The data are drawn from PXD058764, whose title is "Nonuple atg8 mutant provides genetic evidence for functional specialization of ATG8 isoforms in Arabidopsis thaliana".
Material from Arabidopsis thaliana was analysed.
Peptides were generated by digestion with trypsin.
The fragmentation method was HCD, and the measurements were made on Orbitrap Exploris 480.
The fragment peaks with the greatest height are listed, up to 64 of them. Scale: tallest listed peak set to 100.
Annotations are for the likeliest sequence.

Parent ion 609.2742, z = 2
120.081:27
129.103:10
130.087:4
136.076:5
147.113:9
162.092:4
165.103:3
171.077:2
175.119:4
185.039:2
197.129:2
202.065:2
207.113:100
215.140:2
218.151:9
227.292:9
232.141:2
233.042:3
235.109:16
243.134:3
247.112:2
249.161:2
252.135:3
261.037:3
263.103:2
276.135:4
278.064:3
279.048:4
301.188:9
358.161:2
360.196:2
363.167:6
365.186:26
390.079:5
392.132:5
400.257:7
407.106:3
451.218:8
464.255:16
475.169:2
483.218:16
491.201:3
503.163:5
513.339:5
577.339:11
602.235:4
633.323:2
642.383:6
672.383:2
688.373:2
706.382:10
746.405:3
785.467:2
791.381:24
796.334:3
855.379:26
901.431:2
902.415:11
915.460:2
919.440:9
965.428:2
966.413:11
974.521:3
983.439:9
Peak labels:
- y1+, 147.113
- y2+, 218.151
- y3+, 365.186
- y4+, 464.255
- y5+, 577.339
- y6+, 706.382
- y7+, 855.379
- y8+, 983.439
- b2+, 235.109
- b3+, 363.167
- y1-H2O+, 129.103
- y1-NH3+, 130.087
- y3-CH4SO+, 301.188
- y4-CH4SO+, 400.257
- y5-CH4SO+, 513.339
- y6-CH4SO+, 642.383
- y6-H2O+, 688.373
- y7-CH4SO+, 791.381
- y8-CH4SO+, 919.440
- y8-H2O+, 965.428
- y8-NH3+, 966.413
- y8-H2O++, 483.218
- a2+, 207.113
- int EL-CO, 215.140
- int EL, 243.134
- int VM[+15.9949], 247.112
- int C[+45.9877]E-H2O, 261.037
- int FQ, 276.135
- int QC[+45.9877], 278.064
- int C[+45.9877]E, 279.048
- int LVM[+15.9949], 360.196
- int C[+45.9877]EL, 392.132
- int QC[+45.9877]E, 407.106
- int C[+45.9877]ELV, 491.201
- imm. F, 120.081
First choice: SFQC[+45.9877]ELVM[+15.9949]AK, 99%
Elemental formula: C51H84N12O16S3
Monoisotopic mass: 1216.5290 Da
Cleavages seen: 8 of 9
Neutral mass: 1216.534 Da
Residues whose order the peaks leave open: S1-F2